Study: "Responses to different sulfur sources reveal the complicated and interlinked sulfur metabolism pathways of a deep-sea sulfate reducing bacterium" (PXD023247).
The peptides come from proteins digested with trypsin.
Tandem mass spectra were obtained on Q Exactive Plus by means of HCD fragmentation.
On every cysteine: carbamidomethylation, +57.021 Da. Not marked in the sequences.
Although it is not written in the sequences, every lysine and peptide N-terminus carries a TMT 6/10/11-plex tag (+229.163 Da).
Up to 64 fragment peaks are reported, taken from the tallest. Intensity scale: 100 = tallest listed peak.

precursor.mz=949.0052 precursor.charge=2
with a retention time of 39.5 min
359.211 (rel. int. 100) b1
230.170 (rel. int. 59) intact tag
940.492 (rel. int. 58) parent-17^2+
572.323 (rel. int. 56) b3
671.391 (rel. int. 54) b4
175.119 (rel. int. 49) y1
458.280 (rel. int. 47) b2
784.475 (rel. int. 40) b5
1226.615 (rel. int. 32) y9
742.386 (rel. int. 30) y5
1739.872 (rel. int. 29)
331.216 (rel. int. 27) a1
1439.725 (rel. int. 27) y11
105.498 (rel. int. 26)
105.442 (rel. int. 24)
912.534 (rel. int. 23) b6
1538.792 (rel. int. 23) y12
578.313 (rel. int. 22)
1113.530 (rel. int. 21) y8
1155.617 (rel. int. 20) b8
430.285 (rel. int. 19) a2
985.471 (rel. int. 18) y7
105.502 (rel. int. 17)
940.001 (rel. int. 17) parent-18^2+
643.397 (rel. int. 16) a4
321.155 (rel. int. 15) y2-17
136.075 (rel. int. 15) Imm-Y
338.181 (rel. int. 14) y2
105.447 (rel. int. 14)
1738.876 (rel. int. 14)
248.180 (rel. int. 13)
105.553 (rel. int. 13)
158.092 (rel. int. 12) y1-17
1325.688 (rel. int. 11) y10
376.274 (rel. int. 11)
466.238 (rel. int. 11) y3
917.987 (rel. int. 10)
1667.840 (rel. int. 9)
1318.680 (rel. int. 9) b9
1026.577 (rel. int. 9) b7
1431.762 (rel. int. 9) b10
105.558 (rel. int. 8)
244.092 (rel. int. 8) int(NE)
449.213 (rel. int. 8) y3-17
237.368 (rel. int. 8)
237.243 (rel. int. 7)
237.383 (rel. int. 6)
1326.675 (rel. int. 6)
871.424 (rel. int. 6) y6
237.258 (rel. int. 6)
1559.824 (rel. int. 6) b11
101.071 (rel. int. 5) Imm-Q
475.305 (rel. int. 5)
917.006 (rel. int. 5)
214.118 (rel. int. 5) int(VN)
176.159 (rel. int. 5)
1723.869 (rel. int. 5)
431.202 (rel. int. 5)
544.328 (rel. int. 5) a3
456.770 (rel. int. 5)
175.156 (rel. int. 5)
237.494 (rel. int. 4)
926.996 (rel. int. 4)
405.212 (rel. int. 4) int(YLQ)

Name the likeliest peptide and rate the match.
1. EVNVLQNEYLQYR (confident)

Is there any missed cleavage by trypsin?
Missed sites: 0.

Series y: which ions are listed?
y1, y2, y3, y5, y6, y7, y8, y9, y10, y11 and y12.